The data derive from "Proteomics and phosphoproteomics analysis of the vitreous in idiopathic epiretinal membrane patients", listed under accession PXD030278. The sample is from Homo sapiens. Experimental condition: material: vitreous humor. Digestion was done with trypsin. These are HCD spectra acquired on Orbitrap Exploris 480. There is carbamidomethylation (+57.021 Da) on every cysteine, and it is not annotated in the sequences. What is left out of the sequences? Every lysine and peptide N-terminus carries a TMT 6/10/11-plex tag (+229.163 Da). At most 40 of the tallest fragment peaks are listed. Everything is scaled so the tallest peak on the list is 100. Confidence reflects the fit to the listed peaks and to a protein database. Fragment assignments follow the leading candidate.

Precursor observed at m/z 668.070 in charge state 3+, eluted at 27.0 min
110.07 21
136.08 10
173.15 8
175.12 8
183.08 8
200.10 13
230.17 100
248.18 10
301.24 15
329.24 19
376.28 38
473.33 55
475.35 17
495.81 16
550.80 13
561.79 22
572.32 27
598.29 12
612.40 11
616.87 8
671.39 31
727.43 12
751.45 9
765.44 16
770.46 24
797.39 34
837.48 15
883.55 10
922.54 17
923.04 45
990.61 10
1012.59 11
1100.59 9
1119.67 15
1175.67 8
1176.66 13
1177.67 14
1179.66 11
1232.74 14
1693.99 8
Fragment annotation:
y1 +K	376.28
y2 +P	473.33
y4 +CK	990.61
y4²⁺	495.81
y5 +E	1119.67
y6 +I	1232.74
y6²⁺	616.87
y11²⁺	837.48
b1 +V	329.24
b4 +GGE	572.32
b5 +V	671.39
b6 +V	770.46
b8 +IE	1012.59
b10²⁺ +CK	765.44
a1	301.24
tag ion	230.17
Rank 1: VGGEVVIECKPK
Probability correct: 99%
Modifications: only the fixed ones
Chemical formula: C81[13C]12H159N18[15N]3O24S
Matched intensity: 55%
Bonds covered: 8 of 11
Source protein: Contactin-4 (CNTN4, Q8IWV2)
Order taken from the database: G2-E4, C9-K10